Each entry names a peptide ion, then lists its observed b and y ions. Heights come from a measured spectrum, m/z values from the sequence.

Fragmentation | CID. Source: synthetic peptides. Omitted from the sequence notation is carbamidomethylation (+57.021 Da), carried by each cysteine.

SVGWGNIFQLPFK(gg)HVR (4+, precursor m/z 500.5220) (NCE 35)
187.108 5 b2
244.129 2 b3
429.244 2 y9^3
449.256 2 y6^2
523.960 3 y12^3
569.828 7 y8^2
585.986 3 y13^3
604.993 100 y14^3
643.362 6 y9^2
699.904 2 y10^2
714.357 2 b7
756.925 1 y11^2
785.436 5 y12^2

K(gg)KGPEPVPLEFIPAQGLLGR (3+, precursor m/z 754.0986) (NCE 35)
406.243 5 y8^2
425.743 1 b7^2
462.785 1 y9^2
515.330 2 y5
530.811 2 b9^2
595.332 7 b10^2
600.840 2 y11^2
643.389 2 y6
654.357 1 b5
668.867 9 b11^2
705.909 8 y13^2
714.426 1 y7
725.409 100 b12^2
809.454 1 b14^2
811.478 48 y8
850.478 11 b7
873.483 4 b15^2
901.994 1 b16^2
924.562 4 y9
958.536 2 b17^2
1015.078 2 b18^2
1071.631 3 y10
1449.810 2 b12

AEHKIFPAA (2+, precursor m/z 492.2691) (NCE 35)
201.087 4 b2
233.624 3 b4^2
258.145 24 y3
338.146 6 b3
363.700 1 b6^2
392.229 100 y7^2
405.213 12 y4
412.227 17 b7^2
447.745 87 b8^2
456.751 13 y8^2
466.241 6 b4
579.325 11 b5
646.392 12 y6
726.393 35 b6
783.451 16 y7
894.483 1 b8